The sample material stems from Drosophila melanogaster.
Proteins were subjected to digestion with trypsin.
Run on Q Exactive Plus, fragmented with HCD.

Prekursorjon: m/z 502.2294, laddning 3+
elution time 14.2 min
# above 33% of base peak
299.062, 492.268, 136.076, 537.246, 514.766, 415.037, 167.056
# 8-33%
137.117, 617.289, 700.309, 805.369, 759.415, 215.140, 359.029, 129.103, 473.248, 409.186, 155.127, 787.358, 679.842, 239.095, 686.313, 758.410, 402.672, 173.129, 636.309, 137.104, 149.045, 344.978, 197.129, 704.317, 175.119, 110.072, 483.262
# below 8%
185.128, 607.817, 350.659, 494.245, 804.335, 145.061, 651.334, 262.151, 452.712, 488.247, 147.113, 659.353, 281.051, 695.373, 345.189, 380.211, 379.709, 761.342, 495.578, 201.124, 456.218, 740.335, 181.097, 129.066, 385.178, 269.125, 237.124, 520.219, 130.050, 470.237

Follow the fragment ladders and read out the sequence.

Neutral precursor mass: 1503.666 Da, from m/z 502.2294 at charge 3+.

With water plus a proton (19.018) as the starting point, the y ladder from the C-terminus reads:
y1 175.119: +156.101 = R
y2 262.151: +87.032 = S
y3 409.186: +147.035 = M(+15.99)
y4 537.246: +128.060 = Q
y5 700.309: +163.063 = Y
Delta mass, final y ion to intact peptide (MH+): 804.36 = an unresolved gap

b series, N-terminal end first, starting from the mass of a proton (1.007):
b ion 488.247: +487.240 = an unresolved gap
b ion 617.289: +129.042 = E
b ion 704.317: +87.028 = S
b ion 805.369: +101.052 = T

Reading, N- to C-terminus: <487.240>ESTYQM[Oxidation]SR (unresolved stretches are given as masses).

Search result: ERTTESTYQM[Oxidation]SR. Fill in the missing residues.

487.240 Da is ERTT, whose residues add up to 487.239.
Peptide mass: 1503.662 Da (calculated).

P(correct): 0.99
Fragment annotation:
136.076,imm. Y
537.246,y(4)
617.289,b(5)
700.309,y(5)
805.369,b(7)
473.248,y(4)-CH4SO
409.186,y(3)
787.358,b(7)-H2O
686.313,b(6)-H2O
636.309,y(5)-CH4SO
704.317,b(6)
175.119,y(1)
350.659,y(5)++
262.151,y(2)
488.247,b(4)
345.189,y(3)-CH4SO
269.125,y(4)++
520.219,y(4)-NH3
470.237,b(4)-H2O